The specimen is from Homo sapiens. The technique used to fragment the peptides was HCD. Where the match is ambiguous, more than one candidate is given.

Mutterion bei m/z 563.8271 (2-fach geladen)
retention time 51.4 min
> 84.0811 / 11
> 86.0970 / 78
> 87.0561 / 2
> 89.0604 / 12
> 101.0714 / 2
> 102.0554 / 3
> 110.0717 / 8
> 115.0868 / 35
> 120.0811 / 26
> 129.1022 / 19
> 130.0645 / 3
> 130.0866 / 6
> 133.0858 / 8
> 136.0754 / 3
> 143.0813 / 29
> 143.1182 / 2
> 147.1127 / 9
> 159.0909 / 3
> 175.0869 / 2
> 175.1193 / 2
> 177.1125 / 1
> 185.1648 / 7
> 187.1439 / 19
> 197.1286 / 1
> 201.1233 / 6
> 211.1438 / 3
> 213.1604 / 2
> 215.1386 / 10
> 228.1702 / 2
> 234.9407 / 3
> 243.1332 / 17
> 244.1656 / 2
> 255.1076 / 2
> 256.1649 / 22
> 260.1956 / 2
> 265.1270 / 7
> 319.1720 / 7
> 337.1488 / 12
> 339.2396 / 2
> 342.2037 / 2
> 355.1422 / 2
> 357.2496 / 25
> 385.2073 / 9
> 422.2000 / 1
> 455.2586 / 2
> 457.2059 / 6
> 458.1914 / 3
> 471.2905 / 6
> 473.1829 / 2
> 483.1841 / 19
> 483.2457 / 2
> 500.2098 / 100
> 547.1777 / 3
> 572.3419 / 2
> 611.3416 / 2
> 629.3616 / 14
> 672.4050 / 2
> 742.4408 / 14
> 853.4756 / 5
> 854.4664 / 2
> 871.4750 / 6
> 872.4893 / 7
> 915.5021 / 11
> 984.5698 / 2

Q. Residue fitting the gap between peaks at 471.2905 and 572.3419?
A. The two peaks differ by 101.0514; this matches threonine (T), residue mass 101.0477.

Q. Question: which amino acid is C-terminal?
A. K, lysine.

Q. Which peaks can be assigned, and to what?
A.
  147.1127 y1 +K
  260.1956 y2 +L
  357.2496 y3 +P
  471.2905 y4 +N
  572.3419 y5 +T
  629.3616 y6 +G
  742.4408 y7 +L
  871.4750 y8 +E
  984.5698 y9 +I
  143.0813 b1 +[+43.0058]-V
  256.1649 b2 +I
  385.2073 b3 +E
  129.1022 y1-H2O
  130.0866 y1-NH3
  339.2396 y3-H2O
  611.3416 y6-H2O
  853.4756 y8-H2O
  854.4664 y8-NH3
  115.0868 a1
  228.1702 a2
  211.1438 internal PL
  215.1386 internal IE-CO
  243.1332 internal IE
  84.0811 imm(K-NH3)
  86.0970 imm(L/I)
  87.0561 imm(N)
  102.0554 imm(E)

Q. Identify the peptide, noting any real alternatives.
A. [+43.0058]-VIELGTNPLK
Conf.: 99%

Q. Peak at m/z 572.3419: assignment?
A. m/z 572.3419 is identified as y5, representing the last 5 residues (TNPLK), charge 1+.

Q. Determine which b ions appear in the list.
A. b1, b2 and b3.

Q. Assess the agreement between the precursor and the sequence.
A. Error in ppm: +0.2 (calculated m/z 563.8270).